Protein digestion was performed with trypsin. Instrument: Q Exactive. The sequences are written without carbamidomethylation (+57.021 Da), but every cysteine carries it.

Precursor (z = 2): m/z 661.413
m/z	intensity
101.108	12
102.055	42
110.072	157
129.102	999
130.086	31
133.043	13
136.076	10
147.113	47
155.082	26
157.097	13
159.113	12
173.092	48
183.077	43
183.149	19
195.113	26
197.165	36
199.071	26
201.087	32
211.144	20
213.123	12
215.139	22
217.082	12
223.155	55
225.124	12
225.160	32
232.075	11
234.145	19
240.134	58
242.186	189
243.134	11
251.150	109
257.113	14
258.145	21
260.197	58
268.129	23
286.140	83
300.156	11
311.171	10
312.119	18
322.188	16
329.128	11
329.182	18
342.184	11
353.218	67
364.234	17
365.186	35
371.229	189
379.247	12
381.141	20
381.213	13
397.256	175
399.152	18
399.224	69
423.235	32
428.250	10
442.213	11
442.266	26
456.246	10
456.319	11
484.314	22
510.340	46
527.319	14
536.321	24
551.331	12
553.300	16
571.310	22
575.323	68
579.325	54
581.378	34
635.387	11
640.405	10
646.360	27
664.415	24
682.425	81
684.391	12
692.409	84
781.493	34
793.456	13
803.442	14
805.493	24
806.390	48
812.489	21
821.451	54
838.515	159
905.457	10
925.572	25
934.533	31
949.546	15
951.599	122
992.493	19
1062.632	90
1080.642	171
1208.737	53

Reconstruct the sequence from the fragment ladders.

Precursor (2+) at m/z 661.413: neutral mass 1320.811 Da.

The y series goes from the C-terminus, and its starting value is water plus a proton (19.018):
y1 147.113: +128.095 = K
y2 260.197: +113.084 = L/I
y3 397.256: +137.059 = H
y4 510.340: +113.084 = L/I
y5 581.378: +71.038 = A
y6 682.425: +101.047 = T
y7 781.493: +99.068 = V
y8 838.515: +57.022 = G
y9 951.599: +113.084 = L/I
y10 1080.642: +129.043 = E
y11 1208.737: +128.095 = K
What remains between the final y ion and the whole peptide (MH+)? 113.08 = L/I

Beginning at a proton (1.007), read the b ions from the N-terminus:
b2 242.186: +241.179 = a gap (could be K + L/I, in either order)
b3 371.229: +129.043 = E
b4 484.314: +113.085 = L/I
b 640.405: +156.091 = a gap (could be R, or G + V, in either order)
b 812.489: +172.084 = a gap (could be A + T, in either order)
b 925.572: +113.083 = L/I
b 1062.632: +137.060 = H
Spacing between the final b ion and MH+ minus water: 241.18 = a gap (could be K + L/I, in either order)

matched_peptide = LKELGVTAIHIK; calculated_mass = 1320.813 Da. The masses do not tell L from I, so that choice is not read from the ladders.

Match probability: 0.99
Labelled peaks:
mz,ion
101.108,imm K
102.055,imm E
110.072,imm H
129.102,y1-H2O
130.086,y1-NH3
147.113,y1
225.160,b2-NH3
240.134,int. GVT-H2O
242.186,b2
258.145,int. GVT
260.197,y2
300.156,int. ELG
322.188,int. AIH
329.182,int. GVTA
353.218,b3-H2O
364.234,int. IHI
371.229,b3
379.247,y3-H2O
397.256,y3
399.224,int. ELGV
423.235,int. TAIH
428.250,int. KELG
456.319,a4
484.314,b4
510.340,y4
581.378,y5
640.405,b6
664.415,y6-H2O
682.425,y6
781.493,y7
812.489,b8
838.515,y8
925.572,b9
951.599,y9
1062.632,b10
1080.642,y10
1208.737,y11